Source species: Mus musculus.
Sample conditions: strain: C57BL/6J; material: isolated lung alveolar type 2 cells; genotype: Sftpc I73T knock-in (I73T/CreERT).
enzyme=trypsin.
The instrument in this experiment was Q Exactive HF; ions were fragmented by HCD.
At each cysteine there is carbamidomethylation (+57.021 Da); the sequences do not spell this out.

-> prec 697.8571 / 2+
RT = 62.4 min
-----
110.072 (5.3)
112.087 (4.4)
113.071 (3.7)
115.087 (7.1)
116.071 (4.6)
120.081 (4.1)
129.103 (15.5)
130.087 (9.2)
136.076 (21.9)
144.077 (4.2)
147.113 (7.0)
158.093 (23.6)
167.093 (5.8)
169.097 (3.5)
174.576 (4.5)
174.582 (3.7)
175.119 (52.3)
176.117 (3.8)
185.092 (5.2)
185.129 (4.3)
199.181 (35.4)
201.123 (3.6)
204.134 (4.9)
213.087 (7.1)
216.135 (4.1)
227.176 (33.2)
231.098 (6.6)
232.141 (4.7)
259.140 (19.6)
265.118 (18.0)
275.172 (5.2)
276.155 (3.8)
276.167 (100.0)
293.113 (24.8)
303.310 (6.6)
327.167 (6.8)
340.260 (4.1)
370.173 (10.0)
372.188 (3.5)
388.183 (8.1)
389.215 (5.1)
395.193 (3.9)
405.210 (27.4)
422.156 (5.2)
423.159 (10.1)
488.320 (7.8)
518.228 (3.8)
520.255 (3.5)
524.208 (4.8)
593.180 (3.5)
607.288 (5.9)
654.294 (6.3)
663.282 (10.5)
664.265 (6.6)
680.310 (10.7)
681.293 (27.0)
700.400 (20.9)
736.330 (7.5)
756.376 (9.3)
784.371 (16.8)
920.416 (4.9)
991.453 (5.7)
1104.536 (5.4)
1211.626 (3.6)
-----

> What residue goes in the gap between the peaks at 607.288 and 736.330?
Difference 129.042, in line with glutamate (E) (residue mass 129.043).

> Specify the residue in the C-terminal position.
K, lysine.

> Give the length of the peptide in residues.
Residue count: 13.

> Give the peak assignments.
m/z 129.103: y_1-H2O+
m/z 130.087: y_1-NH3+
m/z 147.113: y_1+
m/z 199.181: a_2+
m/z 204.134: y_2+
m/z 227.176: b_2+
m/z 275.172: y_3+
m/z 340.260: b_3+
m/z 372.188: y_4-NH3+
m/z 389.215: y_4+
m/z 520.255: y_5+
m/z 607.288: y_6+
m/z 736.330: y_7+
m/z 920.416: y_9-CH4SO+
m/z 991.453: y_10-CH4SO+
m/z 1104.536: y_11-CH4SO+

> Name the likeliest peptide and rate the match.
LLLATM(+15.99)ESMNAGK
P(correct): 99%

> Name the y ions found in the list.
y1, y2, y3, y4, y5, y6 and y7.

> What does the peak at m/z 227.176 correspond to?
The peak at m/z 227.176 belongs to b_2+, i.e. the first 2 residues (LL), charge 1+.